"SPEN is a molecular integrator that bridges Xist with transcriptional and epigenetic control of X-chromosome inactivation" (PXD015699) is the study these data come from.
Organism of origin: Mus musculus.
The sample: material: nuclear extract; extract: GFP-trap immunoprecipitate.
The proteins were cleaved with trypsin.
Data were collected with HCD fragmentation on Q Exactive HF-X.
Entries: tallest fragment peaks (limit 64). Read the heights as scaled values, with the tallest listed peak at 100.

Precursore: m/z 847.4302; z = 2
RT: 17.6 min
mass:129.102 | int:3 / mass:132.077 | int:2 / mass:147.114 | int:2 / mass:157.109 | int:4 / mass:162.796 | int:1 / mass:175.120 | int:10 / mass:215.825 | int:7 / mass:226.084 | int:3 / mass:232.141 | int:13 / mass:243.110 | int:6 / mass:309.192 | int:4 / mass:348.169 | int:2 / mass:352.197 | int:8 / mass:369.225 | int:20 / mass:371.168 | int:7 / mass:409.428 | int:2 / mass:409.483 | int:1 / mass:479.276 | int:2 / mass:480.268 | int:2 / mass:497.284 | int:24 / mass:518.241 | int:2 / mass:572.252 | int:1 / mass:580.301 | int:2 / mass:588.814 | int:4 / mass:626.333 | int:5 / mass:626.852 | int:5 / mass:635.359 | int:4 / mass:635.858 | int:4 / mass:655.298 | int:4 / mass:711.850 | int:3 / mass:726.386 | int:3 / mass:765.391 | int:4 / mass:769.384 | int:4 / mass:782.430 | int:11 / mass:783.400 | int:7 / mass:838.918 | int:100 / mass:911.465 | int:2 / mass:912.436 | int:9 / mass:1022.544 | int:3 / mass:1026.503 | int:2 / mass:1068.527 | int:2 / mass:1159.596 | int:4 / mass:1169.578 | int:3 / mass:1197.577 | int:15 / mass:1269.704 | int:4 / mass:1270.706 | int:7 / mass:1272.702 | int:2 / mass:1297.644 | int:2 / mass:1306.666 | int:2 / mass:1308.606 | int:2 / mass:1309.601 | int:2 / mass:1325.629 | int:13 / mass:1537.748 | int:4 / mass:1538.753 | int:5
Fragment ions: 175.120: y1 +R, 369.225: y3 +PP, 497.284: y4 +Q, 626.333: y5 +E, 782.430: y6 +R, 911.465: y7 +E, 588.814: y9 2+ +HK, 726.386: y11 2+ +QF, 243.110: b2 +NQ, 371.168: b3 +Q, 518.241: b4 +F, 655.298: b5 +H, 783.400: b6 +K, 912.436: b7 +E, 1068.527: b8 +R, 1197.577: b9 +E, 1325.629: b10 +Q, 711.850: b11 2+ +P, 157.109: y1-H2O, 352.197: y3-NH3, 479.276: y4-H2O, 1022.544: y8-NH3, 1159.596: y9-NH3, 580.301: y9-NH3 2+, 1306.666: y10-NH3, 226.084: b2-NH3, 765.391: b6-H2O, 1308.606: b10-NH3, 1169.578: a9, 1297.644: a10, 838.918: precursor-NH3 2+, 1309.601: b10-NH3 M+1
Proposed peptides:
#1 NQQFHKEREQPPR | 0.99
Mods: none
Molecular formula: C72H112N26O22
Monoisotopic mass: 1692.8444 Da
Error: +0.8 ppm
Share of listed intensity explained: 79%
Bond coverage: 11 of 12
Measured neutral mass: 1692.846 Da
Order not shown by the fragments: N1-Q2